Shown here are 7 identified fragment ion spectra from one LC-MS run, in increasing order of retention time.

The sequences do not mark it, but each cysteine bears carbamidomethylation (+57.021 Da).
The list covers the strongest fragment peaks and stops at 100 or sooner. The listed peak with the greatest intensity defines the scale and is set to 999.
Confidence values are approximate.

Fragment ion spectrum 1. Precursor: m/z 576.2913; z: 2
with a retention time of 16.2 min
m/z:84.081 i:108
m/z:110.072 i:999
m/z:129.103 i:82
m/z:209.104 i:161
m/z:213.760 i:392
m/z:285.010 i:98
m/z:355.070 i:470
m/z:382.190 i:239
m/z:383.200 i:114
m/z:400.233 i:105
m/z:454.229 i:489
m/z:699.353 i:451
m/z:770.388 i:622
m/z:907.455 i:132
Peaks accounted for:
400.23,y4
699.35,y7
770.39,y8
907.46,y9
454.23,y9^2+
382.19,b3
383.20,y4-NH3
209.10,int(HA)
110.07,imm(H)
Suggested sequence: MLHANGQPAGR (confidence 0.90)
Molecular formula: C47H78N18O14S
Error: +1.3 ppm
Cleavages seen: 4 of 10
Precursor neutral mass: 1150.568 Da

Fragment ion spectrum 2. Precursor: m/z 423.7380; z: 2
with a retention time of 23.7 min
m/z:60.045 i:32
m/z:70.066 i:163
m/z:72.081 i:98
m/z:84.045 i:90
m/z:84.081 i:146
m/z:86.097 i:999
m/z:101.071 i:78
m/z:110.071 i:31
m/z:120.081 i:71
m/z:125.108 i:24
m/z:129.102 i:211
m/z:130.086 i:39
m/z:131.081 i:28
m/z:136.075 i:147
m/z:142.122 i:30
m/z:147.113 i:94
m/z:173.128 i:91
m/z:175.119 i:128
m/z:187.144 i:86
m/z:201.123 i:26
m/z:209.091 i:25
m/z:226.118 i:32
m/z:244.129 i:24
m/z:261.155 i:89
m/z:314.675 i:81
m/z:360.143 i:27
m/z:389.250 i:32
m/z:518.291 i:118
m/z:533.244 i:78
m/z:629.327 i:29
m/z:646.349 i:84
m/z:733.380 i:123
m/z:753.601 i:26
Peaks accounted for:
175.12,y1
389.25,y3
518.29,y4
646.35,y5
733.38,y6
201.12,b2
629.33,y5-NH3
314.68,y5-H2O^2+
173.13,a2
60.05,imm(S)
84.05,imm(E-H2O)
86.10,imm(L/I)
101.07,imm(Q)
Suggested sequence: LSQETIR (confidence 0.98)
Molecular formula: C35H63N11O13
Error: +0.9 ppm
Cleavages seen: 5 of 6
Protein match: FAD-binding PCMH-type domain-containing protein (DPMN_056899, A0A9D4HU16)
Precursor neutral mass: 845.461 Da

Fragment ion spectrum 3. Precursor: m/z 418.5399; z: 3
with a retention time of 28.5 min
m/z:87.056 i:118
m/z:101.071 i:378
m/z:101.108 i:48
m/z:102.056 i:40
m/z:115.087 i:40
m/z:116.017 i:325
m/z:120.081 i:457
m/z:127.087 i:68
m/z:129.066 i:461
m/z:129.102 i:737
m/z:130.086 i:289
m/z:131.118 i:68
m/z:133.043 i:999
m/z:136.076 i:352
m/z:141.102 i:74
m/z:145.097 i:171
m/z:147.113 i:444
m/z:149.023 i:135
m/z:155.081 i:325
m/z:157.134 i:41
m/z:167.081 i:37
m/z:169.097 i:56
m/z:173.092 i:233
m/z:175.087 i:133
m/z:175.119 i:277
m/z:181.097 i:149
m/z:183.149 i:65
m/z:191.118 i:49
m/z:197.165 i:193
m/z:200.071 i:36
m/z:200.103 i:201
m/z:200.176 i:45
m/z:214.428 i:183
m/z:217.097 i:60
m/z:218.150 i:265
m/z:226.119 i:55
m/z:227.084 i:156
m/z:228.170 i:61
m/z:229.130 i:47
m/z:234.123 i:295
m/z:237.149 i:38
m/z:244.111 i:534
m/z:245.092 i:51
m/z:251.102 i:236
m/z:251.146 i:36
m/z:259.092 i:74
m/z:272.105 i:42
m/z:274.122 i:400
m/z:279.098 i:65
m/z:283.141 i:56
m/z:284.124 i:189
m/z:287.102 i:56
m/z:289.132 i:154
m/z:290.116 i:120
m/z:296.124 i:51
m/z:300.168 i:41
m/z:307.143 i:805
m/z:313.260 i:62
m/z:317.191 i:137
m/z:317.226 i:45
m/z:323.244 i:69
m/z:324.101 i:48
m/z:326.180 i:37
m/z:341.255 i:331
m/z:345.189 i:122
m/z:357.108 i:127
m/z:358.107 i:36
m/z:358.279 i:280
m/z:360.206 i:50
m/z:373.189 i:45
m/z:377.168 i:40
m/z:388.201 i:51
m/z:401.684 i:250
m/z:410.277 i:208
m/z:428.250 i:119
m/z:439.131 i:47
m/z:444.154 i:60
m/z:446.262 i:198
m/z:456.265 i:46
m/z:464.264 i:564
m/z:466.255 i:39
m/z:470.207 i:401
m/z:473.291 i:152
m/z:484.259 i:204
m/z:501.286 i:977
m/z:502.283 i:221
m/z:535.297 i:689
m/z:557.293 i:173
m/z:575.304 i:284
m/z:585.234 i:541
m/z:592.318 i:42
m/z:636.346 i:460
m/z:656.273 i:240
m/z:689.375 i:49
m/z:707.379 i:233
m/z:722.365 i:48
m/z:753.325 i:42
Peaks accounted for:
147.11,y1
307.14,y2
470.21,y3
585.23,y4
656.27,y5
753.33,y6
377.17,y6^2+
228.17,b2
341.26,b3
501.29,b4
251.15,b4^2+
129.10,y1-H2O
130.09,y1-NH3
289.13,y2-H2O
290.12,y2-NH3
323.24,b3-H2O
484.26,b4-NH3
101.11,a1
200.18,a2
313.26,a3
473.29,a4
284.12,int(PAD)
373.19,int(VIC)
439.13,int(DYC)
444.15,int(CPAD)
133.04,imm(C(cam))
136.08,imm(Y)
Suggested sequence: KVICPADYCK (confidence 0.85) or KVLCPADYCK (confidence 0.15)
Leucine and isoleucine cannot be told apart here.
Molecular formula: C54H88N14O16S2
Error: +2.8 ppm
Cleavages seen: 8 of 9
Precursor neutral mass: 1252.598 Da
Likely co-fragmented peptide: GAATAFAAR [z=2] - b2 129.07, y1 175.12, b3 200.10, y3 317.19, y4 464.26, y5 535.30, y6 636.35, y7 707.38

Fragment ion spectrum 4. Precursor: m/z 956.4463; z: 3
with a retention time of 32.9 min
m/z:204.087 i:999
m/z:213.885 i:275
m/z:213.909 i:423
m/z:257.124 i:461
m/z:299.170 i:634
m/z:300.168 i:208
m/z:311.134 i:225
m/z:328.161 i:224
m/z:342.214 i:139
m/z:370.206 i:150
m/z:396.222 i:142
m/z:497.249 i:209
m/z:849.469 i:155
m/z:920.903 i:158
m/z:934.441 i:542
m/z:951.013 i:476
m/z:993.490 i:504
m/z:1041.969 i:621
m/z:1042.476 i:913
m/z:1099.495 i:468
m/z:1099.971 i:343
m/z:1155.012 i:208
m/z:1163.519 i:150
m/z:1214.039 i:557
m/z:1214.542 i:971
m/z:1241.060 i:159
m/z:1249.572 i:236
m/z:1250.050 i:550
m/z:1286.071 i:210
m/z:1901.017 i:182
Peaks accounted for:
993.49,y8
497.25,y8^2+
1041.97,y18^2+
1099.50,y19^2+
1163.52,y20^2+
1214.04,y21^2+
1249.57,y22^2+
299.17,b3
370.21,b4
1155.01,y20-NH3^2+
1241.06,y22-NH3^2+
342.21,a4
257.12,int(ANA)
328.16,int(ANAA)
1042.48,y18^2+ 13C
1214.54,y21^2+ 13C
Suggested sequence: IANAATQDSGVYTCVAHDTKGCESRR (confidence 0.90)
Molecular formula: C115H187N39O43S2
Error: +2.9 ppm
Cleavages seen: 7 of 25
Protein match: Uncharacterized protein (DPMN_121836, A0A9D4GNJ1)
Precursor neutral mass: 2866.317 Da

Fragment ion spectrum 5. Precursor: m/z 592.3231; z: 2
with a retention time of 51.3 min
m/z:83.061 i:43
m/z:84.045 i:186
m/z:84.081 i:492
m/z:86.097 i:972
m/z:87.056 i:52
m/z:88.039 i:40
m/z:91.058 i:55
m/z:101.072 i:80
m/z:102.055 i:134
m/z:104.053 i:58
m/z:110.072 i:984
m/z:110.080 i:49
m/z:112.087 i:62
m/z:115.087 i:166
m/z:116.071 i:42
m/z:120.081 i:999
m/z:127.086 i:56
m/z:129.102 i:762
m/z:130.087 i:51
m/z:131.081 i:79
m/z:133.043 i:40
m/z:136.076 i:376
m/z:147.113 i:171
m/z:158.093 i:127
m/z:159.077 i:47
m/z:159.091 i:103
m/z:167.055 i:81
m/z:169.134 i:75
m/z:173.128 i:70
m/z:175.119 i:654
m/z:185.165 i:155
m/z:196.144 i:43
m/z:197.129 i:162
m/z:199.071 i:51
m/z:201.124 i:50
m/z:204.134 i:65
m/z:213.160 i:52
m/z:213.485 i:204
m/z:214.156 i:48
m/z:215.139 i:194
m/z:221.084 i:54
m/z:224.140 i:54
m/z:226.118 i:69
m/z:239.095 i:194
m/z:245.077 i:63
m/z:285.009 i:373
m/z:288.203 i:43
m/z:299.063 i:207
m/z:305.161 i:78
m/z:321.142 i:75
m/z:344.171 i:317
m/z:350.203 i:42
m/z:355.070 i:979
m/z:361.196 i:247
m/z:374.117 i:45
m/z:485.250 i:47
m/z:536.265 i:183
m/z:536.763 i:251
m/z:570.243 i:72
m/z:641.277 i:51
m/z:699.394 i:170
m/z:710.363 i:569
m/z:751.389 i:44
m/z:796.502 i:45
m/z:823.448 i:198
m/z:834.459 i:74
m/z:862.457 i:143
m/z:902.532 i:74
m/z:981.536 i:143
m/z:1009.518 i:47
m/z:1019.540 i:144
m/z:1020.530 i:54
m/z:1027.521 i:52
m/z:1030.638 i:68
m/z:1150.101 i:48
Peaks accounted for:
175.12,y1
485.25,y3
710.36,y5
823.45,y6
361.20,b3
699.39,b6
350.20,b6^2+
862.46,b7
1009.52,b8
158.09,y1-NH3
305.16,y2-NH3
1019.54,y8-NH3
344.17,b3-NH3
834.46,a7
981.54,a8
84.05,imm(Q-NH3)
86.10,imm(L/I)
101.07,imm(Q)
112.09,imm(R-NH3)
120.08,imm(F)
136.08,imm(Y)
Suggested sequence: FGRLPQYFR (confidence 0.95)
Molecular formula: C57H82N16O12
Error: +1.5 ppm
Cleavages seen: 5 of 8
Protein match: Maltase (DPMN_083432, A0A9D3Y8W0)
Precursor neutral mass: 1182.632 Da

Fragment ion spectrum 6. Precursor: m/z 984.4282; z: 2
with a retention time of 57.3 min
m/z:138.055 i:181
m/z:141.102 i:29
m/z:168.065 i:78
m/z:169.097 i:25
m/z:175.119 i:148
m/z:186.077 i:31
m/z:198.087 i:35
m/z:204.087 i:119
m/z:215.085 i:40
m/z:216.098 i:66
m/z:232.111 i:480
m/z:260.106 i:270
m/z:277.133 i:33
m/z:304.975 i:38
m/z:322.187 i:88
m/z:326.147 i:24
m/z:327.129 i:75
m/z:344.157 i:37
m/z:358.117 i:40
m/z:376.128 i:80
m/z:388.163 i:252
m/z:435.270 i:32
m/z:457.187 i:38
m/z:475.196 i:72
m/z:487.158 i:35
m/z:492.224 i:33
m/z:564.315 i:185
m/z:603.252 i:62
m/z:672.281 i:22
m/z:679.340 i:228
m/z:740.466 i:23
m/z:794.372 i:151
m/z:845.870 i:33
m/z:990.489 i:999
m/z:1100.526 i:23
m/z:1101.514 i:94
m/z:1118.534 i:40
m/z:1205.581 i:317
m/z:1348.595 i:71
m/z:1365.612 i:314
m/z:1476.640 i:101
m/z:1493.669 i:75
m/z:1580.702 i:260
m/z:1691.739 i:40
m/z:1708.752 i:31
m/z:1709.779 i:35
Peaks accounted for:
175.12,y1
322.19,y2
435.27,y3
564.32,y4
679.34,y5
794.37,y6
990.49,y8
1205.58,y10
1365.61,y11
1493.67,y12
1580.70,y13
1708.75,y14
260.11,b2
388.16,b3
475.20,b4
603.25,b5
1100.53,y9-H2O
1101.51,y9-NH3
1348.60,y11-NH3
1476.64,y12-NH3
1691.74,y14-NH3
845.87,y14-H2O^2+
457.19,b4-H2O
232.11,a2
198.09,int(QS-H2O)
216.10,int(QS)
326.15,int(QSQ-H2O)
344.16,int(QSQ)
358.12,int(SQC-H2O)
376.13,int(SQC)
Suggested sequence: CVQSQCSQPVDDELFR (confidence 0.90)
Molecular formula: C80H126N24O30S2
Error: -4.8 ppm
Cleavages seen: 12 of 15
Precursor neutral mass: 1966.842 Da

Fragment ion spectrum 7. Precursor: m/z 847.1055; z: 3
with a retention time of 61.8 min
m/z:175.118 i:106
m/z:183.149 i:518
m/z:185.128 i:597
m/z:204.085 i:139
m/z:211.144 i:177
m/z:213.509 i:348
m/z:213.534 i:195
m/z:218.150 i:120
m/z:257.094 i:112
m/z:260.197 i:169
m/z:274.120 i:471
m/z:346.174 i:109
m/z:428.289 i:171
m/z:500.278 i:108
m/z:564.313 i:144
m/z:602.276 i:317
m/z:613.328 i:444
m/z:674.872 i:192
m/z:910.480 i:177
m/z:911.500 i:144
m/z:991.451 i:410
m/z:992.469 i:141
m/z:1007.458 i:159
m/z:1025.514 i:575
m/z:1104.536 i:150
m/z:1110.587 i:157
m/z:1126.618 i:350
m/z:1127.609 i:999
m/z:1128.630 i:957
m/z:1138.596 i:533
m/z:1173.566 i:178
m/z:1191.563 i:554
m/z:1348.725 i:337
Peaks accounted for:
260.20,y2
910.48,y7
1025.51,y8
1138.60,y9
1348.73,y11
674.87,y11^2+
185.13,b2
991.45,b9
1104.54,b10
1191.56,b11
500.28,y4-H2O
1173.57,b11-H2O
Suggested sequence: AIASSM(+15.99)REELSPIIDTYKEEIK (confidence 0.90)
Molecular formula: C110H183N27O39S
Error: +2.3 ppm
Cleavages seen: 8 of 21
Protein match: VWFD domain-containing protein (DPMN_105036, A0A9D4H8U5)
Precursor neutral mass: 2538.295 Da

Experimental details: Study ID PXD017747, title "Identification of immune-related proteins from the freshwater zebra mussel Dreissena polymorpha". Origin (species): Dreissena polymorpha. Hemolymph centrifuged into hemocytes (Tri-reagent extraction) and plasma (acetone precipitation); short SDS-PAGE migration, single band, trypsin digestion; nanoLC C18 90 min gradient, Q Exactive HF data-dependent Top20, spectral counting. The sample was digested using trypsin. The data come from Q Exactive HF.